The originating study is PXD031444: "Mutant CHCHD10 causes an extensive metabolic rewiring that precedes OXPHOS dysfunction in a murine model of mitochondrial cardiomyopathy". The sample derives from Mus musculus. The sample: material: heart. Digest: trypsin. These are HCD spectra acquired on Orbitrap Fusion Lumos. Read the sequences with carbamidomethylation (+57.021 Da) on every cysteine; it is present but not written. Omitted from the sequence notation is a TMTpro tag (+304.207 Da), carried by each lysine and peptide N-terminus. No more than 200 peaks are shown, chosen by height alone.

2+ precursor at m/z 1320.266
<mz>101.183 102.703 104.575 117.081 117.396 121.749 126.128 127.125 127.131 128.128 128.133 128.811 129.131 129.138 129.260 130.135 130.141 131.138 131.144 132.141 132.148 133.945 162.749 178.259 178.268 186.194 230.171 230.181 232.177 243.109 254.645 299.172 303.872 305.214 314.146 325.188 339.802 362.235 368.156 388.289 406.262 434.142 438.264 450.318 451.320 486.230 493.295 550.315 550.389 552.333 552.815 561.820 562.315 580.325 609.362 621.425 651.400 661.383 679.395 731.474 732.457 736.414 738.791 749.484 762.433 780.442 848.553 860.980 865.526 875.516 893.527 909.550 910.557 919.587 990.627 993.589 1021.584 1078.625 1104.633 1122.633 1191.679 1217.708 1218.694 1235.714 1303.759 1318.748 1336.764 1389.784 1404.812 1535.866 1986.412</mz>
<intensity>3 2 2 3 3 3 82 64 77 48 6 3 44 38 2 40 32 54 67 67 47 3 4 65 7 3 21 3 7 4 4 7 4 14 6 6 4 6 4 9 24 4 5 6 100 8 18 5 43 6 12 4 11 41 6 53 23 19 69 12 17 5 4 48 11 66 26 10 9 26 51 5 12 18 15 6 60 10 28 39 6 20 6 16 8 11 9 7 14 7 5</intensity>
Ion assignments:
| m/z | ion |
|---|---|
| 451.320 | y1 |
| 550.389 | y2 |
| 621.425 | y3 |
| 749.484 | y4 |
| 848.553 | y5 |
| 919.587 | y6 |
| 990.627 | y7 |
| 1303.759 | y10 |
| 1404.812 | y11 |
| 406.262 | b1 |
| 493.295 | b2 |
| 580.325 | b3 |
| 679.395 | b4 |
| 780.442 | b5 |
| 893.527 | b6 |
| 1021.584 | b7 |
| 1122.633 | b8 |
| 1235.714 | b9 |
| 1336.764 | b10 |
| 1535.866 | b12 |
| 731.474 | y4-18 |
| 732.457 | y4-17 |
| 562.315 | b3-18 |
| 661.383 | b4-18 |
| 762.433 | b5-18 |
| 875.516 | b6-18 |
| 1217.708 | b9-18 |
| 1218.694 | b9-17 |
| 1389.784 | b11-18 |
| 552.333 | a3 |
| 651.400 | a4 |
| 865.526 | a6 |
| 993.589 | a7 |
| 243.109 | int QN |
| 299.172 | int AVQ |
| 314.146 | int AQN |
| 305.214 | intact tag |
| 126.128 | reporter |
| 127.125 | reporter |
| 127.131 | reporter |
| 128.128 | reporter |
| 128.133 | reporter |
| 129.131 | reporter |
| 129.138 | reporter |
| 130.135 | reporter |
| 130.141 | reporter |
| 131.138 | reporter |
| 131.144 | reporter |
| 132.141 | reporter |
| 132.148 | reporter |
Proposed sequence: TSSVTLQTITAQNAAVQAVK [near certain]
Elemental formula: C102[13C]14H201N27[15N]4O37
Explained intensity: 83%
Bond coverage: 18 of 19
Protein match: MICOS complex subunit Mic60 (Immt, Q8CAQ8)
Position in protein: 230-249
Taxon: Mus musculus
Measured neutral mass: 2638.517 Da